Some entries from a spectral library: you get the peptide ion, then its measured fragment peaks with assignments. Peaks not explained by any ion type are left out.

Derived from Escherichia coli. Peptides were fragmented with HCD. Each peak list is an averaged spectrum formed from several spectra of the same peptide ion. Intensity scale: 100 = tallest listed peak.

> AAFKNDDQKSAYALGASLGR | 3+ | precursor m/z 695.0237
• pk 560.319 100 = y6
• pk 673.405 63 = y7
• pk 744.443 63 = y8
• pk 1065.576 49 = y11
• pk 907.509 48 = y9
• pk 978.543 30 = y10
• pk 762.348 20 = b7
• pk 276.172 17 = int(FK)
• pk 833.419 16 = y16++
• pk 503.298 16 = y5
• pk 175.120 15 = y1
• pk 890.407 15 = b8
• pk 432.261 13 = y4
• pk 171.114 12 = int(LG)
• pk 897.465 11 = y17++
• pk 143.083 10 = b2
• pk 553.271 10 = b10++
• pk 544.269 9 = b10-H2O++
• pk 652.863 8 = y13-H2O++ iso1
• pk 143.119 8 = int(LG-CO)
• pk 647.319 8 = b6
• pk 588.790 8 = b11++
• pk 689.358 8 = precursor-NH3+++
• pk 1018.501 7 = b9
• pk 971.001 7 = y18++
• pk 652.367 7 = y13-H2O++
Confidence: 0.99

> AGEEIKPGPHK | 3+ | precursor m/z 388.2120
• pk 86.097 100 = immonium L/I
• pk 129.102 99 = y1-H2O
• pk 535.299 74 = y5
• pk 546.296 44 = y10++
• pk 129.066 41 = b2
• pk 187.071 38 = int(GE)
• pk 84.081 37 = immonium K-NH3
• pk 101.071 32 = a2
• pk 316.114 32 = int(GEE)
• pk 102.055 31 = immonium E
• pk 215.139 30 = int(EI-CO)
• pk 663.392 21 = y6
• pk 147.113 20 = y1
• pk 159.077 20 = int(GE-CO)
• pk 84.045 19 = immonium E-H2O
• pk 444.259 19 = y8-H2O++
• pk 240.098 17 = b3-H2O
• pk 110.072 16 = immonium H
• pk 440.236 14 = b9++
• pk 537.290 13 = y10-H2O++
• pk 258.108 12 = b3
• pk 243.133 12 = int(EI)
• pk 130.086 11 = y1-NH3
• pk 776.480 11 = y7
• pk 259.092 10 = int(EE)
• pk 453.267 8 = y8++
• pk 268.153 8 = y5++
Confidence: 0.99